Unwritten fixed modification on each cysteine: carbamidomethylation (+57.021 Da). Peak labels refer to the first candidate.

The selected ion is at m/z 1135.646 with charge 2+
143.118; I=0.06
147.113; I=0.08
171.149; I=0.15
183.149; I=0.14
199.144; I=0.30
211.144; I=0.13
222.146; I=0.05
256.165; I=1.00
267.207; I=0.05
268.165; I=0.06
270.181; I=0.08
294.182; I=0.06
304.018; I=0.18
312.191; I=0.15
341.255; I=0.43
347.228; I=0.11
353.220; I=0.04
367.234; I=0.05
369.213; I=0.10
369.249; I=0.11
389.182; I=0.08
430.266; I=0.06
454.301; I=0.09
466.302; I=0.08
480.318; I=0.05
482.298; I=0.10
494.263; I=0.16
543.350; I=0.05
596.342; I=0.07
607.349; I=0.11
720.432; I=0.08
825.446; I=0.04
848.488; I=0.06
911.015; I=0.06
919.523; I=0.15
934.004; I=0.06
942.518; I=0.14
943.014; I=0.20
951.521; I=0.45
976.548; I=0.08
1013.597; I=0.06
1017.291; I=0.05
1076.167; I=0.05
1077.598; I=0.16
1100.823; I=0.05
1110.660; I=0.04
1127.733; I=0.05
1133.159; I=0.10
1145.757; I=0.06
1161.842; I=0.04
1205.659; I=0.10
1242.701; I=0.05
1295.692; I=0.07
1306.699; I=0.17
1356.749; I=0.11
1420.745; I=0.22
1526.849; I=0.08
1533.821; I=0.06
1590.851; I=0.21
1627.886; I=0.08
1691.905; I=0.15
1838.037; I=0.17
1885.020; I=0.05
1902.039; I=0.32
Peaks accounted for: y1+ +K at 147.113, y3+ +TV at 347.228, y4+ +M(ox) at 494.263, y5+ +L at 607.349, y6+ +L at 720.432, y7+ +Q at 848.488, y8+ +Q at 976.548, y9+ +T at 1077.598, y10+ +Q at 1205.659, y11+ +T at 1306.699, y12+ +N at 1420.745, y13+ +L at 1533.821, y14+ +G at 1590.851, y15+ +T at 1691.905, y17+ +PL at 1902.039, y17++ at 951.521, b2+ +VV at 199.144, b3+ +G at 256.165, b4+ +L at 369.249, b5+ +P at 466.302, y4-CH4SO+ at 430.266, y5-CH4SO+ at 543.350, y9-CH4SO+ at 1013.597, y11-CH4SO+ at 1242.701, y12-CH4SO+ at 1356.749, y14-CH4SO+ at 1526.849, y17-CH4SO+ at 1838.037, y17-NH3+ at 1885.020, y17-CH4SO++ at 919.523, y17-H2O++ at 942.518, y17-NH3++ at 943.014, a2+ at 171.149, a4+ at 341.255, internal LP-CO at 183.149, internal LP at 211.144, internal GLP at 268.165, internal VGL at 270.181, internal PLT-H2O at 294.182, internal PLT at 312.191, internal VGLP at 367.234, internal PLTG at 369.213, internal PLTGL at 482.298, internal PLTGLN at 596.342
Candidate: VVGLPLTGLNTQTQQLLM(ox)TVK
How sure: 0.99
Lower-ranked matches: n/a
Modified residues: oxidation on M18; Formula: C100H176N26O31S; Intensity explained: 83%; Bond coverage: 18 of 20; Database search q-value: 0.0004; Protein match: NACHT, LRR and PYD domains-containing protein 11 (NLRP11, P59045); Protein positions: 950-970; Species: Homo sapiens; Precursor neutral mass: 2269.277 Da

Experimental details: The sample is from Homo sapiens. Recorded for this sample: material: oocyte (single cell); time: metaphase II; treatment: in vivo maturation. Enzymatic digestion was performed using trypsin. Note that the data were acquired on Q Exactive HF with HCD fragmentation.